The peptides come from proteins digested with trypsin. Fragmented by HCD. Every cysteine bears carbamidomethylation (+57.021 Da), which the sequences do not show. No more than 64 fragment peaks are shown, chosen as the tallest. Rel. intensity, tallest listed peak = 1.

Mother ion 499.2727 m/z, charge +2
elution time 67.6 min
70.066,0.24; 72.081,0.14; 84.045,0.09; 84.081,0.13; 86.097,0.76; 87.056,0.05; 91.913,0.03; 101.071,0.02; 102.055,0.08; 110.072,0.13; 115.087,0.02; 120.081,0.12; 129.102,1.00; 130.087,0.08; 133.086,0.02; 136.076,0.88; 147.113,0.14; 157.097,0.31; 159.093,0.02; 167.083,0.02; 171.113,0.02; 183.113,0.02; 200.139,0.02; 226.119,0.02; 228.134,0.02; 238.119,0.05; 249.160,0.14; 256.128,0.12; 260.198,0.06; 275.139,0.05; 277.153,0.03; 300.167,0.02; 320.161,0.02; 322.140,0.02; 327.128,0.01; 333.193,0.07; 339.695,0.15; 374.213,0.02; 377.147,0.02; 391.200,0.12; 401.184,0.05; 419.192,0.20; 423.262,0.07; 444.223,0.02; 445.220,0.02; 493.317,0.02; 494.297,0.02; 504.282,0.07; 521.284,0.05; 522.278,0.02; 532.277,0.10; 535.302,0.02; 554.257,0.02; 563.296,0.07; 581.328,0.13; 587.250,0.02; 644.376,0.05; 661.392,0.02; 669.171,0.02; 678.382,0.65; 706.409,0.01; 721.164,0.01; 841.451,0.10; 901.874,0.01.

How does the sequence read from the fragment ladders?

The precursor ion (m/z 499.2727, charge 2+) has a neutral mass of 996.531 Da.

Reading the y ions from the C-terminus, with water plus a proton (19.018) as the start:
y1 147.113: +128.095 = K
y2 260.198: +113.085 = L/I
y3 423.262: +163.064 = Y
y4 494.297: +71.035 = A
y5 581.328: +87.031 = S
y6 678.382: +97.054 = P
y7 841.451: +163.069 = Y
From: last y ion; to: whole peptide (MH+); difference: 156.09 = a gap that could be R, or G + V

b series, reading in from the N-terminus, initial value a proton (1.007):
b? 157.097: +156.090 = a gap that could be R, or G + V
b? 320.161: +163.064 = Y

Together the steps give <gap 156.090>YPSAYLK, with each open stretch written as its mass. L = Leu or Ile.

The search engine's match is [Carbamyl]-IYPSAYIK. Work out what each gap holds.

[Carbamyl]-I weighs 156.090, for the gap of 156.090.
Total: 996.528 Da calculated, 996.531 Da from the precursor.

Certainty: 99%
What each peak is: 70.066 (Imm-P), 84.081 (Imm-K-NH3), 86.097 (Imm-L/I), 129.102 (a1), 130.087 (y1-NH3), 136.076 (Imm-Y), 147.113 (y1), 157.097 (b1), 238.119 (internal PSA-H2O), 249.160 (internal YI-CO), 256.128 (internal PSA), 260.198 (y2), 277.153 (internal YI), 320.161 (b2), 322.140 (internal SAY), 339.695 (y6++), 419.192 (internal YPSA), 423.262 (y3), 494.297 (y4), 532.277 (internal PSAYI), 581.328 (y5), 678.382 (y6), 841.451 (y7)